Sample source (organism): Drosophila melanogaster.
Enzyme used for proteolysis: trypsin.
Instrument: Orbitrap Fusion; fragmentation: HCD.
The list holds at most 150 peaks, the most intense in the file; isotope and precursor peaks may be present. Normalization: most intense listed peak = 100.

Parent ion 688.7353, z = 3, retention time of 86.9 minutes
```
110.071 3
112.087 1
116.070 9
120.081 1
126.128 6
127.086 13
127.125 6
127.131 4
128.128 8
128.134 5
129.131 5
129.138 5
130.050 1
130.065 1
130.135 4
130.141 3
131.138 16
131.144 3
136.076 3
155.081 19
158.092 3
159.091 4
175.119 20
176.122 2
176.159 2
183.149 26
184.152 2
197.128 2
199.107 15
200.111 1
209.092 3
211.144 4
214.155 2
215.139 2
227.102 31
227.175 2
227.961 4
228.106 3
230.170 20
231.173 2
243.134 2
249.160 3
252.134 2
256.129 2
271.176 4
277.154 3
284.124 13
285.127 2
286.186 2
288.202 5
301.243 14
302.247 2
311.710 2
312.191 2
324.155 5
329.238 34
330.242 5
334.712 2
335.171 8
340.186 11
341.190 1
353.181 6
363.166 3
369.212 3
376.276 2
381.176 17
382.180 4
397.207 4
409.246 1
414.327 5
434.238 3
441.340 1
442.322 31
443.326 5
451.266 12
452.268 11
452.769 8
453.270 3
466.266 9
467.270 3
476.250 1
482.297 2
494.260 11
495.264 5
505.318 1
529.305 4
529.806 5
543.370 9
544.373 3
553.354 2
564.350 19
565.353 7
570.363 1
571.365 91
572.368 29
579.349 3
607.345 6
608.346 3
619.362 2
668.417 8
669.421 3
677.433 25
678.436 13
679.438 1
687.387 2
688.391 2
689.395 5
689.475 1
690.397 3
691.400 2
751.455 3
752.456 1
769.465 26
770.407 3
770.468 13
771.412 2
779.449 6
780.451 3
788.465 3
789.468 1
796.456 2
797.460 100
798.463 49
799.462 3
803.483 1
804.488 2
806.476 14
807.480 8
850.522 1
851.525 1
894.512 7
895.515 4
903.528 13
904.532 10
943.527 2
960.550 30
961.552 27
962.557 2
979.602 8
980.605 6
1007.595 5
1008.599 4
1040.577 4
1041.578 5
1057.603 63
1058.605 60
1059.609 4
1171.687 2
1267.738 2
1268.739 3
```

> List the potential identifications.
(tmt)-VIEPEPIPGPEIIYLR, firm

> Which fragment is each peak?
immonium R-NH3 = 112.087, tag reporter = 126.128, internal PG-CO = 127.086, tag reporter = 127.125, tag reporter = 127.131, tag reporter = 128.128, tag reporter = 128.134, tag reporter = 129.131, tag reporter = 129.138, tag reporter = 130.135, tag reporter = 130.141, tag reporter = 131.138, tag reporter = 131.144, immonium Y = 136.076, internal PG = 155.081, y_1-NH3 = 158.092, y_1 = 175.119, y_1 isotope = 176.122, internal PI-CO = 183.149, internal PI-CO isotope = 184.152, internal EP-CO = 199.107, internal EP-CO isotope = 200.111, internal EP-H2O = 209.092, internal PI = 211.144, internal IE-CO = 215.139, internal EP = 227.102, internal II = 227.175, internal EP isotope = 228.106, whole tag = 230.170, whole tag isotope = 231.173, internal IE = 243.134, internal IY-CO = 249.160, internal PGP = 252.134, y_2-NH3 = 271.176, internal IY = 277.154, internal GPE = 284.124, internal GPE isotope = 285.127, y_2 = 288.202, a_1 = 301.243, a_1 isotope = 302.247, internal PEP = 324.155, b_1 = 329.238, b_1 isotope = 330.242, internal IEP = 340.186, internal IEP isotope = 341.190, internal PGPE = 381.176, internal PGPE isotope = 382.180, internal GPEI = 397.207, a_2 = 414.327, y_3-NH3 = 434.238, b_2 = 442.322, b_2 isotope = 443.326, y_3 = 451.266, internal PEII = 453.270, internal PGPEI = 494.260, internal PGPEI isotope = 495.264, y_9++ = 529.305, y_9++ isotope = 529.806, a_3 = 543.370, a_3 isotope = 544.373, b_3-H2O = 553.354, y_4 = 564.350, y_4 isotope = 565.353, b_3 = 571.365, b_3 isotope = 572.368, internal PGPEII = 607.345, internal PGPEII isotope = 608.346, b_4 = 668.417, b_4 isotope = 669.421, y_5 = 677.433, y_5 isotope = 678.436, y_5 2nd isotope = 679.438, a_5 = 769.465, a_5 isotope = 770.468, b_5-H2O = 779.449, b_5-H2O isotope = 780.451, y_6-H2O = 788.465, y_6-H2O isotope = 789.468, b_5 = 797.460, b_5 isotope = 798.463, b_5 2nd isotope = 799.462, y_6 = 806.476, y_6 isotope = 807.480, b_6 = 894.512, b_6 isotope = 895.515, y_7 = 903.528, y_7 isotope = 904.532, y_8-NH3 = 943.527, y_8 = 960.550, y_8 isotope = 961.552, y_8 2nd isotope = 962.557, a_7 = 979.602, a_7 isotope = 980.605, b_7 = 1007.595, b_7 isotope = 1008.599, y_9-NH3 = 1040.577, y_9-NH3 isotope = 1041.578, y_9 = 1057.603, y_9 isotope = 1058.605, y_9 2nd isotope = 1059.609, y_11 = 1267.738, y_11 isotope = 1268.739

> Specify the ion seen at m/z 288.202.
m/z 288.202 corresponds to y_2, i.e. the last 2 residues (LR), charge 1+.